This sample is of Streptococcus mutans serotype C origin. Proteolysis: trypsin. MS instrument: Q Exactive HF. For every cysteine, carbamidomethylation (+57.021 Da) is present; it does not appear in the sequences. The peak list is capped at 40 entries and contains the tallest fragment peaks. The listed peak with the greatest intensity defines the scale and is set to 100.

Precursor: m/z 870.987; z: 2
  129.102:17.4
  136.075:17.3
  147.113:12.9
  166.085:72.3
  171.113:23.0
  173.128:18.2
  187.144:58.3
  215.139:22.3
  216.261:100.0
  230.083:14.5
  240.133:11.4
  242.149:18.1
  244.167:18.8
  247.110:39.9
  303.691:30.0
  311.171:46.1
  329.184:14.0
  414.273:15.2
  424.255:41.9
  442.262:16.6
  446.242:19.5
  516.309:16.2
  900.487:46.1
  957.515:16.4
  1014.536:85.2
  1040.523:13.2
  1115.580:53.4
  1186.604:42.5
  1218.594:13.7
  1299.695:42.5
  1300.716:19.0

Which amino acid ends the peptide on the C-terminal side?
K (lysine).

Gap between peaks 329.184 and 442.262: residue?
The difference is 113.078, which corresponds to leucine or isoleucine (L/I), residue mass 113.084.

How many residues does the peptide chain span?
19 residues long.

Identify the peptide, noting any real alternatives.
* GIASILATGGPGMVNAALK (0.99)

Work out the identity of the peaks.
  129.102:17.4 y1-H2O
  136.075:17.3 unknown
  147.113:12.9 y1
  166.085:72.3 unknown
  171.113:23.0 b2
  173.128:18.2 unknown
  187.144:58.3 unknown
  215.139:22.3 unknown
  216.261:100.0 unknown
  230.083:14.5 unknown
  240.133:11.4 unknown
  242.149:18.1 b3
  244.167:18.8 unknown
  247.110:39.9 unknown
  303.691:30.0 unknown
  311.171:46.1 b4-H2O
  329.184:14.0 b4
  414.273:15.2 unknown
  424.255:41.9 b5-H2O
  442.262:16.6 b5
  446.242:19.5 unknown
  516.309:16.2 y5
  900.487:46.1 y9
  957.515:16.4 y10
  1014.536:85.2 y11
  1040.523:13.2 unknown
  1115.580:53.4 y12
  1186.604:42.5 y13
  1218.594:13.7 unknown
  1299.695:42.5 y14
  1300.716:19.0 unknown

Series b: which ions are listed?
b2, b3, b4 and b5.

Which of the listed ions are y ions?
y1, y5, y9, y10, y11, y12, y13 and y14.